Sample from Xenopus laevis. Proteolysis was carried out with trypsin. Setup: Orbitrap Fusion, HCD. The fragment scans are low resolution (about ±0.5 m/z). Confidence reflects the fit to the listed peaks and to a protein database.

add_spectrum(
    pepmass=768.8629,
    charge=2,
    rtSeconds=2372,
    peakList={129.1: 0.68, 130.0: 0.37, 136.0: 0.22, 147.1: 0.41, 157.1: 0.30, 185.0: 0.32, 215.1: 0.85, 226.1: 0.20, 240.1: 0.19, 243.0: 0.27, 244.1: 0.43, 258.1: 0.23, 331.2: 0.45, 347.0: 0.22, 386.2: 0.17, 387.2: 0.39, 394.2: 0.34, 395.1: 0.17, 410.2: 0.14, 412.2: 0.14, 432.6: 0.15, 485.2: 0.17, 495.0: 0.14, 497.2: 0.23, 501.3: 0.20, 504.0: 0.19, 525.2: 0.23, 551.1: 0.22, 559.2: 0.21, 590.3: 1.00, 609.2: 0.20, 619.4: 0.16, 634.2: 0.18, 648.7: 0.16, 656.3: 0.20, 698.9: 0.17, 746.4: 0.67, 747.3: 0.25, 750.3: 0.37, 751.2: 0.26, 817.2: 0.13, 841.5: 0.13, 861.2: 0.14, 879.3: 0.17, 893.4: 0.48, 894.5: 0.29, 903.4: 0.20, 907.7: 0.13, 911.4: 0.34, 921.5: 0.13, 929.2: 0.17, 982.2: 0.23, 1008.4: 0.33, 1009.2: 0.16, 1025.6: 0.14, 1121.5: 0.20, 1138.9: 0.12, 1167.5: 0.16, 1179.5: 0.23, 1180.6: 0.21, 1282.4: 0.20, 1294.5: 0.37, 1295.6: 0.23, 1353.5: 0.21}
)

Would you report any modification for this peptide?
No, none.

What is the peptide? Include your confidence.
{"IEDGNDFGVSVQEK": "confident, 99%"}

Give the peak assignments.
y(1)-H2O+: 129.1
y(1)+: 147.1
a(2)+: 215.1
b(2)+: 243.0
y(2)-H2O+: 258.1
y(3)-H2O+: 386.2
y(4)-H2O+: 485.2
a(5)+: 501.3
y(5)+: 590.3
y(7)+: 746.4
y(7)+ M+1: 747.3
y(8)+: 893.4
y(8)+ M+1: 894.5
y(9)+: 1008.4
y(9)+ M+1: 1009.2
y(11)+: 1179.5
y(11)+ M+1: 1180.6
y(12)+: 1294.5
y(12)+ M+1: 1295.6